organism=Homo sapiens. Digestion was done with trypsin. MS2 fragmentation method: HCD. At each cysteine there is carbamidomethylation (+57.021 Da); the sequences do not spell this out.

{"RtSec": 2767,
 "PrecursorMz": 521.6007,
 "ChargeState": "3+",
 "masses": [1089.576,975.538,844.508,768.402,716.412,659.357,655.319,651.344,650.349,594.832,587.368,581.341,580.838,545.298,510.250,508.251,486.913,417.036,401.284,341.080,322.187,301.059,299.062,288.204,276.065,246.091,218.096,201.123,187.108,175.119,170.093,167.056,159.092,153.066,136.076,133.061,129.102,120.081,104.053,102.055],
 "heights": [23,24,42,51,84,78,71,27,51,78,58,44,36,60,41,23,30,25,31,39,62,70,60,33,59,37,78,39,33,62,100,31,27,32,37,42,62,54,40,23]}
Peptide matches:
- NMEVNMKEWILR (almost certain, 99%)
Chemical formula: C68H111N19O19S2 | Monoisotopic mass: 1561.7745 Da | Mass error: +3.7 ppm | Matched intensity: 44% | Bond coverage: 10 of 11 | Protein: ATP-dependent RNA helicase DHX29 (DHX29, Q7Z478) | Residues: 224-235 | Measured neutral mass: 1561.780 Da
Fragment assignments: 175.12 -> y1 +R | 288.20 -> y2 +L | 401.28 -> y3 +I | 587.37 -> y4 +W | 716.41 -> y5 +E | 844.51 -> y6 +K | 975.54 -> y7 +M | 1089.58 -> y8 +N | 545.30 -> y8(2+) | 594.83 -> y9(2+) +V | 659.36 -> y10(2+) +E | 246.09 -> b2 +NM | 650.35 -> y10-18(2+) | 218.10 -> a2 | 102.06 -> Imm-E | 104.05 -> Imm-M | 159.09 -> Imm-W